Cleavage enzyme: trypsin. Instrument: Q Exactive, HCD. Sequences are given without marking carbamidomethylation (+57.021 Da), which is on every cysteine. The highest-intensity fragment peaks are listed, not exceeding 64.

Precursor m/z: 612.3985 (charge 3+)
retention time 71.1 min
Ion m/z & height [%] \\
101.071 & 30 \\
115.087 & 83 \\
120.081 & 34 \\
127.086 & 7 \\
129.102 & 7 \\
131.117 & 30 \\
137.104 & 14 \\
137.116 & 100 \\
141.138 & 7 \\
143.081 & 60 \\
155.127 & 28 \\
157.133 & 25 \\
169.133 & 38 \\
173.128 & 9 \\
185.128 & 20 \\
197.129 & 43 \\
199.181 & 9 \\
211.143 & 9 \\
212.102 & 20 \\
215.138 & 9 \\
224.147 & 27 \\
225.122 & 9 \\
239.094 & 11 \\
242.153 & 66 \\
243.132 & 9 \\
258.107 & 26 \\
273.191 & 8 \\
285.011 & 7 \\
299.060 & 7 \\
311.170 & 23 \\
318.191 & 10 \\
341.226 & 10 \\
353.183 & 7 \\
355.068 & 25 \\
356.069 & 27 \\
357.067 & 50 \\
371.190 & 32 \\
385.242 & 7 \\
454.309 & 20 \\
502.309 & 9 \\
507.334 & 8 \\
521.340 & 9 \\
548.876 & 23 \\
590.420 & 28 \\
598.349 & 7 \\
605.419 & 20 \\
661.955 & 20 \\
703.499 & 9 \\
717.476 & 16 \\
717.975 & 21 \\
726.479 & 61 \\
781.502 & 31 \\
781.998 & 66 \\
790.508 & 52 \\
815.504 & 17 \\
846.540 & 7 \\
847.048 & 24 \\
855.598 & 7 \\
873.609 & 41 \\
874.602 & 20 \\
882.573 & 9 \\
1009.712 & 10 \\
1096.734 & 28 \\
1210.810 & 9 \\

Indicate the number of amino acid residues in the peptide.
Its length is 17 residues.

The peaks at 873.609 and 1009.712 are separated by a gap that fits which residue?
The residue mass of lysine (K) with a heavy SILAC label is 136.109, which matches the gap of 136.103.

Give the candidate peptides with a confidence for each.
{"AALQELLSK[+8.0142]GLIK[+8.0142]LVSK[+8.0142]": 0.99}

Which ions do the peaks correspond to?
155.127,y1
242.153,y2
341.226,y3
454.309,y4
590.420,y5
703.499,y6
873.609,y8
1009.712,y9
1096.734,y10
548.876,y10++
605.419,y11++
661.955,y12++
726.479,y13++
790.508,y14++
847.048,y15++
882.573,y16++
143.081,b2
137.116,y1-H2O
224.147,y2-H2O
855.598,y8-H2O
717.476,y13-H2O++
717.975,y13-NH3++
781.502,y14-H2O++
781.998,y14-NH3++
115.087,a2
157.133,int(AL-CO)
185.128,int(AL)
215.138,int(EL-CO)
225.122,int(EL-H2O)
243.132,int(EL)
258.107,int(QE)
371.190,int(LQE)
101.071,imm Q

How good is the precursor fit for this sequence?
The error is +1.0 ppm, given a calculated m/z of 612.3979.